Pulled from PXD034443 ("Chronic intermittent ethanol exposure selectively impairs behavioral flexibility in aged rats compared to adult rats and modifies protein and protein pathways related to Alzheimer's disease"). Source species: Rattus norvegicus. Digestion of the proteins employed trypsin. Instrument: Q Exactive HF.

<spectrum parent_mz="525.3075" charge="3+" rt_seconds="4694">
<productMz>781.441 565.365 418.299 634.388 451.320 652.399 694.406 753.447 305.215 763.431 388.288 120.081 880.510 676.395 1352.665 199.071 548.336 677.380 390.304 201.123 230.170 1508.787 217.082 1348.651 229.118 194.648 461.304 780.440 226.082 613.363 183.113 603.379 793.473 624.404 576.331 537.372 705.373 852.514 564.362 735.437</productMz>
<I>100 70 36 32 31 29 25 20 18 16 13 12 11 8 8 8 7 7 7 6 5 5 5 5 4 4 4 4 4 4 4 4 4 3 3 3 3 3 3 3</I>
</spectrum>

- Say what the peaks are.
  F immonium = 120.081 | internal SE-H2O = 199.071 | internal EV-CO = 201.123 | internal SE = 217.082 | internal EV = 229.118 | cleaved tag = 305.215 | a1 = 390.304 | b1 = 418.299 | y1 = 451.320 | a2 = 537.372 | y2-NH3 = 548.336 | b2 = 565.365 | a3 = 624.404 | b3-H2O = 634.388 | b3 = 652.399 | y3-H2O = 676.395 | y3-NH3 = 677.380 | y3 = 694.406 | a4 = 753.447 | b4-H2O = 763.431 | b4 = 781.441 | y4 = 793.473 | a5 = 852.514 | b5 = 880.510

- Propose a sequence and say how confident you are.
  1. (tmtpro)-LFSEVENK(tmtpro): very strong

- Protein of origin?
  Insulin-degrading enzyme (Ide, P35559), residues 274 to 281.

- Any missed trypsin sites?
  No missed cleavages.

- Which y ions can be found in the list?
  y1, y3 and y4.

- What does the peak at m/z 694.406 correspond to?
  Assignment for m/z 694.406: y3, i.e. the last 3 residues (ENK), charge 1+.